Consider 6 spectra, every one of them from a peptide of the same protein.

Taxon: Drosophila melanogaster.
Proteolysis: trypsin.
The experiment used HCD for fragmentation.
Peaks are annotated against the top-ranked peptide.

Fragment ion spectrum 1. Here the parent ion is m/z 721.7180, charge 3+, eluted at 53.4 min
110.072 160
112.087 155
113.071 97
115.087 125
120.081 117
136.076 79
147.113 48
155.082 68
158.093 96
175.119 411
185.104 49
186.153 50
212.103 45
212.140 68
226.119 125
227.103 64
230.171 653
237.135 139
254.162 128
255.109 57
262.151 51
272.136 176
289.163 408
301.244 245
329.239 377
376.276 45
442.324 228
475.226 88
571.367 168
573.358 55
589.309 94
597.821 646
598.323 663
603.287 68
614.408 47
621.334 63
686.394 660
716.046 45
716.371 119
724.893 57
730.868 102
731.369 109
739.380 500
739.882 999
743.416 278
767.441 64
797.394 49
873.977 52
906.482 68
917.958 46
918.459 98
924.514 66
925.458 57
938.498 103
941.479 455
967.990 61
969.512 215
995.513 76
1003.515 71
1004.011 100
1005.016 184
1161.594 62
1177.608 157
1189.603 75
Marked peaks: [(175.12, "y1 +R"), (289.16, "y2 +N"), (475.23, "y4 +GE"), (603.29, "y5 +Q"), (716.37, "y6 +L"), (941.48, "y8 +PQ"), (597.82, "y10(2+) +PR"), (739.38, "y13(2+) +GPE"), (917.96, "y16(2+) +IED"), (329.24, "b1 +[TMT6plex]-V"), (442.32, "b2 +I"), (571.37, "b3 +E"), (686.39, "b4 +D"), (743.42, "b5 +G"), (969.51, "b7 +PE"), (158.09, "y1-NH3"), (272.14, "y2-NH3"), (1177.61, "y10-NH3"), (589.31, "y10-NH3(2+)"), (730.87, "y13-NH3(2+)"), (301.24, "a1"), (716.05, "parent-NH3(3+)"), (155.08, "internal GP"), (226.12, "internal PQ"), (227.10, "internal PE"), (254.16, "internal PR"), (112.09, "imm(R-NH3)"), (230.17, "whole tag"), (598.32, "y10(2+) iso1"), (731.37, "y13-NH3(2+) iso1"), (918.46, "y16(2+) iso1")]
Ranked matches:
#1 [TMT6plex]-VIEDGPEPRPQLQGENR, almost certain, 99%

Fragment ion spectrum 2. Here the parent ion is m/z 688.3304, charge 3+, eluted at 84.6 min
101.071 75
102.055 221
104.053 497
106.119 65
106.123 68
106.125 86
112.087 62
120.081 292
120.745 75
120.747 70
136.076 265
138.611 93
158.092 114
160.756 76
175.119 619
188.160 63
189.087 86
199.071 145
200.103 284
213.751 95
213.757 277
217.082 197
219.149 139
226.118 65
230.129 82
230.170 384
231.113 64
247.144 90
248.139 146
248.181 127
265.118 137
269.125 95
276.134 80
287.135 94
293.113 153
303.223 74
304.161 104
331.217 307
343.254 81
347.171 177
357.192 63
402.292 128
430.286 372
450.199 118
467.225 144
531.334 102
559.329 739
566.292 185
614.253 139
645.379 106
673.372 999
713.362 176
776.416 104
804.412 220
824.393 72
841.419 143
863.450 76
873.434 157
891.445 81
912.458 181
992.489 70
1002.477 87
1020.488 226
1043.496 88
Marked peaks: [(175.12, "y1 +R"), (304.16, "y2 +E"), (467.23, "y3 +Y"), (566.29, "y4 +V"), (713.36, "y5 +F"), (841.42, "y6 +Q"), (912.46, "y7 +A"), (1043.50, "y8 +M"), (331.22, "b1 +[TMT6plex]-T"), (430.29, "b2 +V"), (559.33, "b3 +E"), (673.37, "b4 +N"), (804.41, "b5 +M"), (891.45, "b6 +S"), (1020.49, "b7 +E"), (158.09, "y1-NH3"), (287.14, "y2-NH3"), (450.20, "y3-NH3"), (824.39, "y6-NH3"), (873.43, "b6-H2O"), (1002.48, "b7-H2O"), (303.22, "a1"), (402.29, "a2"), (531.33, "a3"), (645.38, "a4"), (776.42, "a5"), (863.45, "a6"), (992.49, "a7"), (189.09, "internal SE-CO"), (199.07, "internal SE-H2O"), (200.10, "internal AQ"), (217.08, "internal SE"), (219.15, "internal FV-CO"), (247.14, "internal FV"), (248.14, "internal QF-CO"), (265.12, "internal YE-CO"), (276.13, "internal QF"), (293.11, "internal YE"), (347.17, "internal AQF"), (101.07, "imm(Q)"), (102.06, "imm(E)"), (104.05, "imm(M)"), (112.09, "imm(R-NH3)"), (120.08, "imm(F)"), (136.08, "imm(Y)"), (230.17, "whole tag")]
Ranked matches:
#1 [TMT6plex]-TVENMSEMAQFVYER, almost certain, 99%

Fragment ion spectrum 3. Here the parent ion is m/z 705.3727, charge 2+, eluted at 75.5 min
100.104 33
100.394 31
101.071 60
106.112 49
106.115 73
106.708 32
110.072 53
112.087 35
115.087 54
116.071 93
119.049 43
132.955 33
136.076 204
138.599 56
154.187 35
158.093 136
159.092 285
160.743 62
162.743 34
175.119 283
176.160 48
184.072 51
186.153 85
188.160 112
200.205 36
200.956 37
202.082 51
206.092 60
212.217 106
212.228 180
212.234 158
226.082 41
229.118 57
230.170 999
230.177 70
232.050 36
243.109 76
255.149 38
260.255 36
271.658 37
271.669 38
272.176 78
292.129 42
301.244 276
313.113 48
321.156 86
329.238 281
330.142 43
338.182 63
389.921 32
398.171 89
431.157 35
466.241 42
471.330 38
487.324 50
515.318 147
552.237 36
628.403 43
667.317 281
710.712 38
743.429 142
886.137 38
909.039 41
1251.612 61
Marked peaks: [(175.12, "y1 +R"), (338.18, "y2 +Y"), (466.24, "y3 +Q"), (667.32, "y5 +SN"), (329.24, "b1 +[TMT6plex]-V"), (515.32, "b2 +W"), (628.40, "b3 +L"), (743.43, "b4 +D"), (158.09, "y1-NH3"), (321.16, "y2-NH3"), (301.24, "a1"), (487.32, "a2"), (330.14, "internal SNQ"), (101.07, "imm(Q)"), (112.09, "imm(R-NH3)"), (136.08, "imm(Y)"), (159.09, "imm(W)"), (230.17, "whole tag")]
Ranked matches:
#1 [TMT6plex]-VWLDSNQYR, almost certain, 99%

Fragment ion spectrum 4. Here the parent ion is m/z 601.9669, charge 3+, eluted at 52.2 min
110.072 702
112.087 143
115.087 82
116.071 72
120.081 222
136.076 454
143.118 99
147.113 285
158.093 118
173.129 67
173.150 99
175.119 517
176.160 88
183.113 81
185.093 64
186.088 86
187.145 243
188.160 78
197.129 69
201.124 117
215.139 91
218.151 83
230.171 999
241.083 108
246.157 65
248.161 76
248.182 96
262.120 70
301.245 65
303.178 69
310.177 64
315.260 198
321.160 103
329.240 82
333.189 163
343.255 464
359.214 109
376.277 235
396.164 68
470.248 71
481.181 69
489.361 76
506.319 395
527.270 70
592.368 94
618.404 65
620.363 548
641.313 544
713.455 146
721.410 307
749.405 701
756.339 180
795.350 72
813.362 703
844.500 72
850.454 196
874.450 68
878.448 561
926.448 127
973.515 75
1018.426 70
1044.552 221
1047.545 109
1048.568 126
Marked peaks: [(175.12, "y1 +R"), (246.16, "y2 +A"), (333.19, "y3 +S"), (470.25, "y4 +H"), (527.27, "y5 +G"), (641.31, "y7 +GG"), (321.16, "y7(2+)"), (756.34, "y8 +D"), (813.36, "y9 +G"), (926.45, "y10 +I"), (343.26, "b1 +[TMT6plex]-I"), (506.32, "b2 +Y"), (620.36, "b3 +N"), (749.41, "b4 +E"), (878.45, "b5 +E"), (158.09, "y1-NH3"), (795.35, "y9-H2O"), (973.52, "b6-H2O"), (315.26, "a1"), (592.37, "a3"), (721.41, "a4"), (850.45, "a5"), (110.07, "imm(H)"), (112.09, "imm(R-NH3)"), (136.08, "imm(Y)"), (230.17, "whole tag")]
Ranked matches:
#1 [TMT6plex]-IYNEEIGDGGGHSAR, almost certain, 99%

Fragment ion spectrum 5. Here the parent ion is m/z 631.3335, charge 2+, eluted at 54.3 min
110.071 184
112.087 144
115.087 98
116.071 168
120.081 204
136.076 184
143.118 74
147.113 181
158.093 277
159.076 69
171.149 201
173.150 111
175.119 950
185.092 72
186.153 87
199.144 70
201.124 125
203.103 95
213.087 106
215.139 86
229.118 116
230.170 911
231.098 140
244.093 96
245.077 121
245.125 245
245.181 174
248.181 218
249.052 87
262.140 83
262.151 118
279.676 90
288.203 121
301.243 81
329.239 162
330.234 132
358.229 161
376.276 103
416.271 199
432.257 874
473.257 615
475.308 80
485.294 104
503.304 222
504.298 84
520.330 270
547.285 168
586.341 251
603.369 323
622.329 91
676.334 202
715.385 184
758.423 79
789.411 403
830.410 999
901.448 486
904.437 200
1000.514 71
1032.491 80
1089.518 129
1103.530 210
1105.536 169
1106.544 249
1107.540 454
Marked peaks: [(175.12, "y1 +R"), (262.15, "y2 +S"), (432.26, "y4 +AV"), (547.29, "y5 +D"), (789.41, "y7 +IE"), (904.44, "y8 +D"), (358.23, "b1 +[TMT6plex]-Q"), (473.26, "b2 +D"), (586.34, "b3 +I"), (715.39, "b4 +E"), (830.41, "b5 +D"), (901.45, "b6 +A"), (1000.51, "b7 +V"), (158.09, "y1-NH3"), (245.13, "y2-NH3"), (330.23, "a1"), (622.33, "parent-H2O(2+)"), (201.12, "internal DI-CO"), (229.12, "internal DI"), (245.08, "internal ED"), (112.09, "imm(R-NH3)"), (230.17, "whole tag")]
Ranked matches:
#1 [TMT6plex]-QDIEDAVSR, almost certain, 99%

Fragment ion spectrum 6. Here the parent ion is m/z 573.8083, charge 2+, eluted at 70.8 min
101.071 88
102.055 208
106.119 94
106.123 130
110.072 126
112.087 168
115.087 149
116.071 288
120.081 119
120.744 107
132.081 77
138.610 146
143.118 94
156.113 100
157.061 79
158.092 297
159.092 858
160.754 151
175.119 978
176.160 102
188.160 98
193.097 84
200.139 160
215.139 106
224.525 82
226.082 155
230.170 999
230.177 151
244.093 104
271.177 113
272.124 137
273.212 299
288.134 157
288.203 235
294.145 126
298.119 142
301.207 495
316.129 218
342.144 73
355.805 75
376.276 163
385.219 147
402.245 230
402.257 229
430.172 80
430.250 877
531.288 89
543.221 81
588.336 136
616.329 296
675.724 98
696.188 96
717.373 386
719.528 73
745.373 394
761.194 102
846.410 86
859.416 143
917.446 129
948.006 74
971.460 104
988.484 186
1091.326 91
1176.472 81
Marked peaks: [(175.12, "y1 +R"), (288.20, "y2 +L"), (402.25, "y3 +N"), (531.29, "y4 +E"), (717.37, "y5 +W"), (846.41, "y6 +E"), (301.21, "b1 +[TMT6plex]-A"), (430.25, "b2 +E"), (616.33, "b3 +W"), (745.37, "b4 +E"), (859.42, "b5 +N"), (158.09, "y1-NH3"), (271.18, "y2-NH3"), (385.22, "y3-NH3"), (273.21, "a1"), (402.26, "a2"), (588.34, "a3"), (226.08, "internal EN-H2O"), (244.09, "internal EN"), (288.13, "internal EW-CO"), (298.12, "internal EW-H2O"), (316.13, "internal EW"), (430.17, "internal WEN"), (102.06, "imm(E)"), (112.09, "imm(R-NH3)"), (159.09, "imm(W)"), (230.17, "whole tag")]
Ranked matches:
#1 [TMT6plex]-AEWENLR, almost certain, 99%

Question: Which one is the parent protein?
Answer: RNA helicase aquarius (salsa, Q7KSN8).

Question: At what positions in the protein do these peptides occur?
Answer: IYNEEIGDGGGHSAR (63-77), QDIEDAVSR (498-506), AEWENLR (566-572), VIEDGPEPRPQLQGENR (622-638), VWLDSNQYR (642-650), TVENMSEMAQFVYER (1371-1385).

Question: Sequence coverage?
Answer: 72 of 1486 residues covered (5%).